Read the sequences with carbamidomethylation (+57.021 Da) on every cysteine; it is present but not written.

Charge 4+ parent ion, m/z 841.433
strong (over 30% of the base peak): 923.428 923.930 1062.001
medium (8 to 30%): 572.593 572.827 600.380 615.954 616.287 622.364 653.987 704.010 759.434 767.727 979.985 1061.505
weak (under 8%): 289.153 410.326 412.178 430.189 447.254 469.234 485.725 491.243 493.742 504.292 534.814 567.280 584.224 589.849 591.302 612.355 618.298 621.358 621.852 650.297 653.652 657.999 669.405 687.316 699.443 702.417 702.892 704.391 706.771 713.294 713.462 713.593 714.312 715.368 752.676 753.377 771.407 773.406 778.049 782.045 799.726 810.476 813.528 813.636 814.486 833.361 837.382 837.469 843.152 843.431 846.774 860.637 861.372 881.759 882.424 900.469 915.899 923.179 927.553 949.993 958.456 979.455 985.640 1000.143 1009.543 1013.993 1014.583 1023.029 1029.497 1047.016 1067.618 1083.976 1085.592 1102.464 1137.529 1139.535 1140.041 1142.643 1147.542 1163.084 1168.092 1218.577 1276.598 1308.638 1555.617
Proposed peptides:
#1 LPIIYLVDSAGVYLPMQDEIFPDKEHFGR [90%]
Mods: none
Formula: C157H236N36O44S
Theoretical neutral mass: 3361.7057 Da
Intensity explained: 47%
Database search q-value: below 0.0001
Order not shown by the fragments: L1-Y5, V7-D8, P15-D23, K24-R29
Identified fragments: 923.930 y15^2 M+1, 923.428 y15^2, 1062.001 y17^2 M+1, 1061.505 y17^2, 616.287 y15^3 M+1, 615.954 y15^3, 600.380 b5, 979.985 y16^2, 1140.041 y19^2 M+1, 713.462 b6, 1014.583 b9, 1142.643 b11, 927.553 b8, 714.312 int(PMQDEI), 773.406 y6, 653.652 y16^3, 1218.577 y21^2, 1139.535 y19^2, 1067.618 b10-H2O, 699.443 int(PIIYLV)

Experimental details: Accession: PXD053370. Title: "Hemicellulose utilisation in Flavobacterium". Species: Flavobacterium sp. F52. Sample details: strain: DSM2064 (UW101); material: whole cells; medium: minimal A medium with glucose. The peptides result from digestion with trypsin. The instrument used was Orbitrap Fusion.